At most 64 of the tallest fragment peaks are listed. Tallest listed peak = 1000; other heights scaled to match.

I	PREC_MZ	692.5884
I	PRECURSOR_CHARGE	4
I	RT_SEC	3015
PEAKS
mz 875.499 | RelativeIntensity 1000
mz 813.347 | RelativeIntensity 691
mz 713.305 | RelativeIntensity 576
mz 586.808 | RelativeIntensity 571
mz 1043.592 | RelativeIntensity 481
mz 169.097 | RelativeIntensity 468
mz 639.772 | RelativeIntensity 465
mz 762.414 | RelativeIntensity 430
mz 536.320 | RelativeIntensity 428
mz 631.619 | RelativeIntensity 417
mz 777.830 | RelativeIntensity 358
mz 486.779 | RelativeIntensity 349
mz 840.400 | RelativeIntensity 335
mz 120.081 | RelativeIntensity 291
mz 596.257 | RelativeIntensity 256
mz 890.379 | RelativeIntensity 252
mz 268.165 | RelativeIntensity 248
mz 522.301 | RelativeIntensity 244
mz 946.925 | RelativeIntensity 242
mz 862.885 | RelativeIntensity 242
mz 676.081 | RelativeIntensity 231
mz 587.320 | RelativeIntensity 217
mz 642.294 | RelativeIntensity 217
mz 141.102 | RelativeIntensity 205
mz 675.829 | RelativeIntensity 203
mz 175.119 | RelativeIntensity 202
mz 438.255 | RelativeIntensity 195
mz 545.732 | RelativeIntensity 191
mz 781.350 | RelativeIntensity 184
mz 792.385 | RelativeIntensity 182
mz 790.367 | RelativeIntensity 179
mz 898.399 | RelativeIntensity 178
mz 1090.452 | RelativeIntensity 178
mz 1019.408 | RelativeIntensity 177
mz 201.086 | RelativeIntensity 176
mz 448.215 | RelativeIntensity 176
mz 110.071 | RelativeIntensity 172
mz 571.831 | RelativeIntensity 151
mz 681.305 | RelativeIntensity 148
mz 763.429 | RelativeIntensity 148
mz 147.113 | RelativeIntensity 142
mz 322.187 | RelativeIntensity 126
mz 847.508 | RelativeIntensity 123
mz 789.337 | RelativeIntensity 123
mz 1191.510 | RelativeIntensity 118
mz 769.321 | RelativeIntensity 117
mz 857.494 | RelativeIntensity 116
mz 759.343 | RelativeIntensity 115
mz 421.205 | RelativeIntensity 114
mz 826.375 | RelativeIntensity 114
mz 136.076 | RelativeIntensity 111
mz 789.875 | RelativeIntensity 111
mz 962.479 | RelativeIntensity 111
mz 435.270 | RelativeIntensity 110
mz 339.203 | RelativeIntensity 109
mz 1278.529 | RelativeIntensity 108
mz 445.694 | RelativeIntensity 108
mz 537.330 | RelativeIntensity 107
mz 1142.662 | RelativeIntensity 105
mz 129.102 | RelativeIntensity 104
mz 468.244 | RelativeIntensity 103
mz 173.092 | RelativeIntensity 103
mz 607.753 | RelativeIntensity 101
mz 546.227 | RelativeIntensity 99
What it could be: {"LAHLTPELPAVAEFSTAETM(ox)GHSADR": "99%"}
Elemental formula: C119H187N33O41S | Matched intensity: 77% | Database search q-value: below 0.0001 | Order not shown by the fragments: L1-H3, P6-E7, A17-E18, G21-H22, S23-D25
Labelled peaks:
110.07,imm. H
120.08,imm. F
141.10,int. PA-28
169.10,int. PA
173.09,int. TA
175.12,y1
201.09,int. AE
268.17,int. PAV
322.19,b3
339.20,int. PAVA
435.27,b4
438.26,b8^2
445.69,y8^2
448.22,y4
468.24,int. PAVAE
486.78,b9^2
522.30,b10^2
536.32,b5
545.73,y10^2
571.83,b11^2
596.26,y11^2
631.62,y18^3
639.77,y12^2
642.29,y6
681.31,y13-64^2
713.31,y13^2
762.41,b7
769.32,y14-17^2
777.83,y14^2
781.35,y15-64^2
789.34,y7
813.35,y15^2
826.38,y8-64
847.51,a8
857.49,b8-18
862.89,y16^2
875.50,b8
890.38,y8
898.40,y17^2
946.93,y18^2
1043.59,b10
1090.45,y10
1142.66,b11
1191.51,y11
1278.53,y12

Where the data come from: Sample: Scophthalmus maximus. The protein sample was treated with trypsin for digestion. Note that the data were acquired on Q Exactive HF with HCD fragmentation.